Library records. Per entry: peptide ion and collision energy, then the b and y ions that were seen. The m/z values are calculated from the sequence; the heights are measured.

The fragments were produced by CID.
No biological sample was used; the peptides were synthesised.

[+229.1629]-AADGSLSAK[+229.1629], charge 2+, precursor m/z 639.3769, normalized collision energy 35
* 301.207 -> 120 = b1
* 372.244 -> 100 = b2
* 376.276 -> 170 = y1
* 447.313 -> 100 = y2
* 487.271 -> 999 = b3
* 489.277 -> 10 = y8²⁺
* 534.345 -> 210 = y3
* 544.293 -> 50 = b4
* 647.429 -> 50 = y4
* 734.461 -> 60 = y5
* 744.409 -> 100 = b6
* 791.482 -> 939 = y6
* 831.441 -> 80 = b7
* 902.478 -> 60 = b8
* 906.509 -> 120 = y7
* 977.547 -> 160 = y8

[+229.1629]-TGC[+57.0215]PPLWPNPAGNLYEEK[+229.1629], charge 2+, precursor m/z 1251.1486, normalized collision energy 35
* 376.276 -> 50 = y1
* 388.239 -> 20 = b2
* 505.318 -> 80 = y2
* 548.270 -> 240 = b3
* 634.361 -> 50 = y3
* 645.323 -> 40 = b4
* 730.883 -> 10 = y11²⁺
* 742.376 -> 30 = b5
* 797.424 -> 110 = y4
* 823.922 -> 20 = y12²⁺
* 855.460 -> 350 = b6
* 910.508 -> 50 = y5
* 977.517 -> 490 = y15²⁺
* 1024.551 -> 60 = y6
* 1041.539 -> 619 = b7
* 1081.573 -> 130 = y7
* 1086.043 -> 20 = y17²⁺
* 1138.592 -> 10 = b8
* 1152.610 -> 20 = y8
* 1252.635 -> 10 = b9
* 1363.706 -> 50 = y10
* 1420.724 -> 60 = b11
* 1460.758 -> 999 = y11
* 1591.789 -> 30 = b13
* 1646.838 -> 230 = y12
* 1704.873 -> 30 = b14
* 1759.922 -> 30 = y13
* 1856.974 -> 50 = y14
* 1867.936 -> 20 = b15
* 1954.027 -> 160 = y15
* 1996.979 -> 30 = b16

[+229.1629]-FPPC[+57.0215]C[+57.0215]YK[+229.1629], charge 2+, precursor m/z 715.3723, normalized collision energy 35
* 376.276 -> 82 = y1
* 377.239 -> 520 = b1
* 430.204 -> 41 = y4²⁺
* 474.291 -> 27 = b2
* 478.730 -> 123 = y5²⁺
* 539.339 -> 41 = y2
* 699.370 -> 68 = y3
* 859.400 -> 41 = y4
* 956.453 -> 96 = y5
* 1053.506 -> 999 = y6
* 1054.469 -> 397 = b6

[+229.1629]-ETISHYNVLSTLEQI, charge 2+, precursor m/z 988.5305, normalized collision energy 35
* 359.213 -> 10 = b1
* 460.260 -> 30 = b2
* 502.287 -> 10 = y4
* 537.775 -> 150 = b7²⁺
* 573.345 -> 140 = b3
* 587.309 -> 390 = b8²⁺
* 603.335 -> 20 = y5
* 643.851 -> 370 = b9²⁺
* 660.377 -> 50 = b4
* 687.367 -> 110 = b10²⁺
* 690.367 -> 30 = y6
* 737.891 -> 40 = b11²⁺
* 758.904 -> 40 = y13²⁺
* 794.433 -> 50 = b12²⁺
* 797.435 -> 90 = b5
* 803.451 -> 40 = y7
* 858.954 -> 829 = b13²⁺
* 902.519 -> 20 = y8
* 922.983 -> 999 = b14²⁺
* 960.499 -> 150 = b6
* 1074.542 -> 80 = b7
* 1173.610 -> 280 = b8
* 1179.626 -> 10 = y10
* 1286.694 -> 320 = b9
* 1316.684 -> 30 = y11
* 1373.726 -> 60 = b10
* 1403.717 -> 20 = y12
* 1474.774 -> 10 = b11
* 1587.858 -> 30 = b12
* 1716.901 -> 50 = b13

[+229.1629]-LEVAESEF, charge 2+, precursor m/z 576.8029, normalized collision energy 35
* 166.086 -> 69 = y1
* 295.129 -> 69 = y2
* 343.254 -> 69 = b1
* 382.161 -> 207 = y3
* 472.297 -> 379 = b2
* 511.203 -> 276 = y4
* 571.365 -> 138 = b3
* 582.241 -> 69 = y5
* 642.402 -> 344 = b4
* 681.309 -> 103 = y6
* 771.445 -> 999 = b5
* 810.352 -> 34 = y7
* 858.477 -> 310 = b6
* 987.520 -> 723 = b7

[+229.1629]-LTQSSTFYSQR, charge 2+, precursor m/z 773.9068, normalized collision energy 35
* 303.178 -> 30 = y2
* 343.254 -> 400 = b1
* 390.210 -> 80 = y3
* 401.198 -> 80 = y6²⁺
* 444.302 -> 230 = b2
* 602.783 -> 30 = y10²⁺
* 659.393 -> 10 = b4
* 700.341 -> 10 = y5
* 801.389 -> 150 = y6
* 847.472 -> 290 = b6
* 888.421 -> 240 = y7
* 975.453 -> 460 = y8
* 994.541 -> 450 = b7
* 1103.512 -> 300 = y9
* 1157.604 -> 420 = b8
* 1204.559 -> 999 = y10
* 1244.636 -> 160 = b9
* 1372.695 -> 220 = b10

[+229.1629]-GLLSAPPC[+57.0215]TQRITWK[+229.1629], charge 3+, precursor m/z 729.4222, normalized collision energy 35
* 287.192 -> 71 = b1
* 376.276 -> 357 = y1
* 400.276 -> 285 = b2
* 513.360 -> 357 = b3
* 562.355 -> 143 = y2
* 600.392 -> 357 = b4
* 661.366 -> 71 = y8²⁺
* 663.403 -> 285 = y3
* 671.429 -> 714 = b5
* 705.890 -> 143 = b11²⁺
* 709.892 -> 357 = y9²⁺
* 758.419 -> 999 = y10²⁺
* 762.432 -> 71 = b12²⁺
* 776.487 -> 214 = y4
* 793.937 -> 285 = y11²⁺
* 812.956 -> 71 = b13²⁺
* 837.453 -> 714 = y12²⁺
* 893.995 -> 500 = y13²⁺
* 905.995 -> 214 = b14²⁺

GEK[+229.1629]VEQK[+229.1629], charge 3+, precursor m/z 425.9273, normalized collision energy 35
* 187.071 -> 60 = b2
* 188.642 -> 10 = y1²⁺
* 252.671 -> 100 = y2²⁺
* 272.668 -> 70 = b3²⁺
* 317.192 -> 120 = y3²⁺
* 322.202 -> 150 = b4²⁺
* 366.726 -> 100 = y4²⁺
* 376.276 -> 500 = y1
* 386.724 -> 450 = b5²⁺
* 450.753 -> 170 = b6²⁺
* 504.334 -> 999 = y2
* 544.329 -> 509 = b3
* 545.355 -> 290 = y5²⁺
* 609.877 -> 20 = y6²⁺
* 633.377 -> 340 = y3
* 643.398 -> 240 = b4
* 772.440 -> 80 = b5

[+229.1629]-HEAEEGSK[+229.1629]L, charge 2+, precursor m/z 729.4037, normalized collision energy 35
* 317.210 -> 64 = y4²⁺
* 367.229 -> 298 = b1
* 413.201 -> 85 = b5²⁺
* 481.771 -> 64 = y7²⁺
* 485.227 -> 106 = b7²⁺
* 489.360 -> 128 = y2
* 496.272 -> 255 = b2
* 546.293 -> 85 = y8²⁺
* 567.309 -> 255 = b3
* 576.392 -> 170 = y3
* 633.413 -> 893 = y4
* 663.856 -> 999 = b8²⁺
* 696.351 -> 808 = b4
* 762.456 -> 361 = y5
* 825.394 -> 213 = b5
* 882.415 -> 106 = b6
* 891.498 -> 234 = y6
* 962.536 -> 446 = y7
* 969.448 -> 85 = b7
* 1091.578 -> 213 = y8